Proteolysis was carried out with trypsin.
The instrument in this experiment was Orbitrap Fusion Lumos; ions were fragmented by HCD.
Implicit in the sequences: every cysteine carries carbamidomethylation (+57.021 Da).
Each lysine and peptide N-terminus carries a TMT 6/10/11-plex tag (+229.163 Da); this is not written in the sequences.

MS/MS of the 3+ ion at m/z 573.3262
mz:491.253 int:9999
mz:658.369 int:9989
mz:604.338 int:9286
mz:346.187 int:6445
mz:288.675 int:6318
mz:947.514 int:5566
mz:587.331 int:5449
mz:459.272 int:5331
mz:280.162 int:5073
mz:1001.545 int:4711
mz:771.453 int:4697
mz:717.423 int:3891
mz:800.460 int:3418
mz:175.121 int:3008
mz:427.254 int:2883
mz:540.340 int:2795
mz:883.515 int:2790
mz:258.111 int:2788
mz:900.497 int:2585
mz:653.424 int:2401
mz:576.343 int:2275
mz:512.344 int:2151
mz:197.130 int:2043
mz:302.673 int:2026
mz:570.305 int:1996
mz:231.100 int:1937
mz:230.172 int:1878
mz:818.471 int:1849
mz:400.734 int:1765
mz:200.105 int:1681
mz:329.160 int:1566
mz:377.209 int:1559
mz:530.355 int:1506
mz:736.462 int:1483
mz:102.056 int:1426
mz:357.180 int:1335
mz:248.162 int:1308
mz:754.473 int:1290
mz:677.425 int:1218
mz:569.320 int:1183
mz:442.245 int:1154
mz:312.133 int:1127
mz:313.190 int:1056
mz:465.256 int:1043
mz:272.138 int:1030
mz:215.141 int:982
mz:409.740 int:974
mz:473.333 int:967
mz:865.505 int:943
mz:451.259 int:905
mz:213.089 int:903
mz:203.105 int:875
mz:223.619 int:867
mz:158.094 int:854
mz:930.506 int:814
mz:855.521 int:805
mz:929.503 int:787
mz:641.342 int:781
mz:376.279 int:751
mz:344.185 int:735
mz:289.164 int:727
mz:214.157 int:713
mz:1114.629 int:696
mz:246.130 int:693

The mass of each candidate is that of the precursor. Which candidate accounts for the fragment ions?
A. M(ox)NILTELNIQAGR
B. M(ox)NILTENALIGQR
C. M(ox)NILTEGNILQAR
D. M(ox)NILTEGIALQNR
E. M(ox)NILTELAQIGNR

M(ox)NILTELAQIGNR (E). Matches among the b and y ions: 12 for A, 11 for B, 11 for C, 12 for D and 16 for E.

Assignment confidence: secure
Annotated peaks: 491.253 b2 | 658.369 y6 | 604.338 b3 | 346.187 y3 | 947.514 b6 | 587.331 y5 | 459.272 y4 | 1001.545 y9 | 771.453 y7 | 717.423 b4 | 800.460 b5-H2O | 175.121 y1 | 427.254 b2-CH4SO | 540.340 b3-CH4SO | 883.515 b6-CH4SO | 900.497 y8 | 653.424 b4-CH4SO | 576.343 a3 | 197.130 LT-H2O internal | 570.305 y5-NH3 | 231.100 TE internal | 230.172 tag ion | 818.471 b5 | 200.105 AQ internal | 329.160 y3-NH3 | 377.209 b1 | 102.056 Imm-E | 754.473 b5-CH4SO | 442.245 y4-NH3 | 313.190 LAQ internal | 272.138 y2-NH3 | 215.141 LT internal | 213.089 TE-H2O internal | 203.105 TE-CO internal | 158.094 y1-NH3 | 930.506 b6-H2O+i | 929.503 b6-H2O | 641.342 y6-NH3 | 344.185 LTE internal | 289.164 y2 | 1114.629 y10